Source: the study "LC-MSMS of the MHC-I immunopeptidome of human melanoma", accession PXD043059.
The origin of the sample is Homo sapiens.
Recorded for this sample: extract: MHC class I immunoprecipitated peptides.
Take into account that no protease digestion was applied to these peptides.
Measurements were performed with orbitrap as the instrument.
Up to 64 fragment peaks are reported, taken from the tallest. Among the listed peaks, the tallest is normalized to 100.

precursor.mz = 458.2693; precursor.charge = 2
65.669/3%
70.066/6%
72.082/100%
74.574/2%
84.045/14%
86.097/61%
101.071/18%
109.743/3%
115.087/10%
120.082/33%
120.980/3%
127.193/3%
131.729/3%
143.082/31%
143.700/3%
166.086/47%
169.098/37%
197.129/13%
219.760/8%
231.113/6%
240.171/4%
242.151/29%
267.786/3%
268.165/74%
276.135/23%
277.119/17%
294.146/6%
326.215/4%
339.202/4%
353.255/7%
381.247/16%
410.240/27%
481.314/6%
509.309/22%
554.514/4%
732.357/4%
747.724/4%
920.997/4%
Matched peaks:
166.086 y1 +F
294.146 y2 +Q
143.082 b2 +AA
242.151 b3 +V
339.202 b4 +P
410.240 b5 +A
509.309 b6 +V
276.135 y2-H2O
277.119 y2-NH3
115.087 a2
481.314 a6
169.098 PA internal
197.129 VP internal
268.165 AVP internal
381.247 PAVI internal
70.066 immonium P
72.082 immonium V
84.045 immonium Q-NH3
86.097 immonium L/I
101.071 immonium Q
120.082 immonium F
Call: AAVPAVIQF
Match confidence: 0.99
Modifications: none | Molecular formula: C44H70N10O11 | Monoisotopic mass: 914.5226 Da | Bonds covered: 7 of 8 | Protein: Proton myo-inositol cotransporter (SLC2A13, Q96QE2) | Residues: 245-253 | Taxon: Homo sapiens | Measured neutral mass: 914.524 Da | Order not fixed by the main ion series: none